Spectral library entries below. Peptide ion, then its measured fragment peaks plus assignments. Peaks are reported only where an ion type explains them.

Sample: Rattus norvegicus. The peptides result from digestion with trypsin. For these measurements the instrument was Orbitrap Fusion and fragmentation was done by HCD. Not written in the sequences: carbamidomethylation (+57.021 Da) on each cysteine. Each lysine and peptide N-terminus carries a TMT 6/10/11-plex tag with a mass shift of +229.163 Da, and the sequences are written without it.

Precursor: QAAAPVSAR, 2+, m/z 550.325
158.092 18.8 y1-NH3,
159.076 4.7 int. SA,
169.133 10.5 int. PV-CO,
175.119 52.3 y1,
197.128 3.9 int. PV,
229.129 4.8 y2-NH3,
230.170 57.6 tag ion,
246.156 5.0 y2,
266.150 6.6 int. PVS-H2O,
284.160 9.8 int. PVS,
316.161 15.7 y3-NH3,
330.234 16.6 a1,
333.188 4.5 y3,
355.197 4.7 int. APVS,
358.229 36.7 b1,
401.271 4.4 a2,
429.266 23.8 b2,
472.308 5.4 a3,
500.303 43.5 b3,
512.282 17.2 y5-NH3,
529.309 19.0 y5,
541.319 7.3 parent-H2O++,
541.811 9.2 parent-NH3++,
543.346 8.3 a4,
571.340 100.0 b4,
583.321 3.7 y6-NH3,
600.345 9.0 y6,
671.383 19.1 y7,
739.467 7.6 a6,
742.420 40.4 y8,
767.462 11.8 b6,
836.480 5.2 b7-H2O,
854.493 8.4 b7
How sure: very high

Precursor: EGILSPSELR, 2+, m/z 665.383
158.092 14.6 y1-NH3,
175.119 41.0 y1,
230.170 100.0 tag ion,
271.176 7.2 y2-NH3,
288.203 34.8 y2,
331.217 9.2 a1,
359.213 14.4 b1,
416.234 14.0 b2,
501.324 11.9 a3,
529.318 25.0 b3,
584.303 6.7 y5-NH3,
642.401 19.8 b4,
711.420 7.4 b5-H2O,
729.434 17.3 b5,
801.446 8.3 y7,
913.516 10.6 b7,
971.550 17.7 y9,
1042.558 12.2 b8
How sure: very high

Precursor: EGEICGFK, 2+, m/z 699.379
120.081 2.7 immonium F,
218.059 2.5 int. CG,
230.170 100.0 tag ion,
331.218 23.7 a1,
359.213 23.8 b1,
365.128 2.9 int. CGF,
376.276 41.2 y1,
388.240 3.6 a2,
416.235 13.9 b2,
506.319 4.3 y2-NH3,
517.283 28.4 a3,
523.345 12.3 y2,
545.278 68.4 b3,
580.366 24.5 y3,
630.367 12.0 a4,
658.362 22.1 b4,
690.373 4.6 parent-H2O++,
740.397 32.6 y4,
790.397 12.2 a5,
818.393 17.1 b5,
853.481 17.6 y5,
875.414 16.3 b6,
982.523 3.9 y6,
994.487 16.8 a7,
1022.481 9.8 b7,
1039.544 21.7 y7
How sure: very high

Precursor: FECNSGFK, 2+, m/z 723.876
230.170 100.0 tag ion,
349.244 7.3 a1,
376.276 26.0 y1,
377.239 9.5 b1,
478.286 5.4 a2,
506.281 9.4 b2,
523.344 3.5 y2,
580.366 4.8 y3,
638.317 3.9 a3,
666.312 3.2 b3,
667.397 5.2 y4,
752.359 2.3 a4,
780.354 5.0 b4,
839.391 3.3 a5,
867.386 3.1 b5,
924.407 3.9 b6,
941.470 3.3 y6,
1070.514 2.8 y7
How sure: very high

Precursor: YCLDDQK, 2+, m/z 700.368
230.170 100.0 tag ion,
365.239 5.9 a1,
376.276 16.5 y1,
393.234 5.8 b1,
504.335 74.4 y2,
525.270 3.6 a2,
553.265 6.6 b2,
602.336 2.8 y3-NH3,
619.362 22.0 y3,
638.353 1.7 a3,
734.388 6.8 y4,
781.375 8.0 b4,
847.474 2.6 y5,
896.402 7.2 b5,
1007.502 1.8 y6
How sure: very high